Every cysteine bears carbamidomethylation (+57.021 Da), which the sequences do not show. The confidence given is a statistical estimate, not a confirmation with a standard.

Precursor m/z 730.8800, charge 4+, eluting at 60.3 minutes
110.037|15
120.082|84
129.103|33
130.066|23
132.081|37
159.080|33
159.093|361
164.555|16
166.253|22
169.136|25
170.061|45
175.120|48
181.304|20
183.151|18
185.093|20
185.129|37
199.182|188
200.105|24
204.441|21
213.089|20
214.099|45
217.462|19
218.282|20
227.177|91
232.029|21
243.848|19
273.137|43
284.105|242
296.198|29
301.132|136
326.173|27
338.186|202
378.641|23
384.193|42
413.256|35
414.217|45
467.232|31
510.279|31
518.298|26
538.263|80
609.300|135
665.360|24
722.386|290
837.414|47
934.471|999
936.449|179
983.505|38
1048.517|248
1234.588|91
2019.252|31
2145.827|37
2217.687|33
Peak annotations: y1 +R (175.120), y2 +Y (338.186), y3 +E (467.232), y4 +A (538.263), y5 +A (609.300), y6 +I (722.386), y7 +D (837.414), y8 +P (934.471), y9 +N (1048.517), y10 +W (1234.588), int PD-CO (185.093), int LA (185.129), int IL-CO (199.182), int PD (213.089), int IL (227.177), int WN-CO (273.137), int WN (301.132), int PDI (326.173), int LLW (413.256), int LWN (414.217), imm(F) (120.082), imm(W) (159.093)
What it could be:
#1 [Acetyl]-SDVTGLAMFILNRLLWNPDIAAEYR (good, 90%)
Molecular formula: C133H206N34O38S
Calculated monoisotopic mass: 2919.4953 Da
Error: -1.5 ppm
Share of listed intensity explained: 73%

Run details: Sample: Homo sapiens. The experiment used HCD for fragmentation.